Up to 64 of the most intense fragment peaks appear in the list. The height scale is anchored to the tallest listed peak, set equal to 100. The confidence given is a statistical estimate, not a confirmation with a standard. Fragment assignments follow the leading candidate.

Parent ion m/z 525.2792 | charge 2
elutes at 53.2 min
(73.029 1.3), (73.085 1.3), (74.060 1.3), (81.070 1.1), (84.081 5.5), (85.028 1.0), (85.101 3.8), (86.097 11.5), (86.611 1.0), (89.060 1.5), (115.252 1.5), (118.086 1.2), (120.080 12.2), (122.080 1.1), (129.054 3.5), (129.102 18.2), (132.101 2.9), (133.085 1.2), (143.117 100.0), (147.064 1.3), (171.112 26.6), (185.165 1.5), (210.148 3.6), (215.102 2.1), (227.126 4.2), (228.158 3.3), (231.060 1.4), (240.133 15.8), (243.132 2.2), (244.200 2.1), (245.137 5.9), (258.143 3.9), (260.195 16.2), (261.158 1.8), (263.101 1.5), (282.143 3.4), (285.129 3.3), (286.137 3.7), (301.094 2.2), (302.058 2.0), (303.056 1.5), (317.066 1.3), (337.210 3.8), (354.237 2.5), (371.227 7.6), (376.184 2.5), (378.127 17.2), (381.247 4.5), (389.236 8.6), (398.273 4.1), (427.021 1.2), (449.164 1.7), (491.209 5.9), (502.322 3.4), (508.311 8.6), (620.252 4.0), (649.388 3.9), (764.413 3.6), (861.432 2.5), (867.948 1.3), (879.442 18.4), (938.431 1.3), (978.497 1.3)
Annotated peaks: 84.081 immonium K-NH3 | 86.097 immonium L/I | 120.080 immonium F | 132.101 y(1) | 143.117 a(2) | 171.112 b(2) | 215.102 int VD | 231.060 int DD | 243.132 int IE | 258.143 a(3) | 260.195 y(2) | 261.158 int FI | 263.101 int DF | 286.137 b(3) | 371.227 y(3)-H2O | 376.184 int DFI | 378.127 int DDF | 389.236 y(3) | 491.209 int DDFI | 502.322 y(4) | 649.388 y(5) | 764.413 y(6) | 861.432 y(7)-H2O | 879.442 y(7) | 978.497 y(8)
Call: AVDDFIEKL [99%]
Modifications: none
Elemental formula: C48H76N10O16
Theoretical neutral mass: 1048.5441 Da
Cleavages seen: 8 of 8
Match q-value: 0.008
Protein: 6-phosphogluconate dehydrogenase, decarboxylating (PGD, P52209)
Neutral mass: 1048.544 Da

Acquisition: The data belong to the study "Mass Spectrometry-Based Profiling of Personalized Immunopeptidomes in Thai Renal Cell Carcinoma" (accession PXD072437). The specimen is from Homo sapiens. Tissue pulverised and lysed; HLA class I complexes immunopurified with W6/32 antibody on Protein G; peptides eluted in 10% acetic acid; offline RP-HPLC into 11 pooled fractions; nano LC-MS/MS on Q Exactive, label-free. The sample: material: kidney tumour tissue; clinical group: renal cell carcinoma; extract: HLA class I immunopeptides (W6/32 immunoprecipitation); fraction: 6. The experiment did not involve protease digestion of the sample. Note that the instrument was Q Exactive HF.